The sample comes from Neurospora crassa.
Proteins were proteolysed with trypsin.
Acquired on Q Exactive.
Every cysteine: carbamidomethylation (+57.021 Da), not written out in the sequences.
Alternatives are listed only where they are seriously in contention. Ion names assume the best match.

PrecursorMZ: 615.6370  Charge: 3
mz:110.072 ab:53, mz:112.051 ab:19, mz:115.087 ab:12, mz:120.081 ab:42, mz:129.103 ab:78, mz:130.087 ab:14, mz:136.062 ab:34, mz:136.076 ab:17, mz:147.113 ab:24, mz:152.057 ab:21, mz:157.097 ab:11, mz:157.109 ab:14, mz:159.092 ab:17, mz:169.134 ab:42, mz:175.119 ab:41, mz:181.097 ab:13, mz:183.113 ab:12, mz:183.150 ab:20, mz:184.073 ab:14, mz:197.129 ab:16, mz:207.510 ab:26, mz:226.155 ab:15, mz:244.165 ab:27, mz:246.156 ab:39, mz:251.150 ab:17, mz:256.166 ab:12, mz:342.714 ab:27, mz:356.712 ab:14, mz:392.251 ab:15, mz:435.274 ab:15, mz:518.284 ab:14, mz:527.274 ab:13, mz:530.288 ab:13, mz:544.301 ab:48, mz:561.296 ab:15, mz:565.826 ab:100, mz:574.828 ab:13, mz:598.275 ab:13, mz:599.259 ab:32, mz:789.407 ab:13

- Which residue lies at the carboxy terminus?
  R, arginine.

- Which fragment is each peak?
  [(110.072, "imm(H)"), (157.109, "y1-H2O"), (175.119, "y1"), (181.097, "y3++"), (246.156, "y2"), (251.150, "b2"), (356.712, "b7-H3PO4++"), (435.274, "b4"), (561.296, "y5"), (789.407, "y7")]

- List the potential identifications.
  HLIAPT[+79.9663]PVM[+15.9949]EVLSDAR, 0.99

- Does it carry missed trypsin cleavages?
  It has none.

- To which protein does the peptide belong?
  NAD-specific glutamate dehydrogenase (gdh-1, P00365), residues 452 to 467.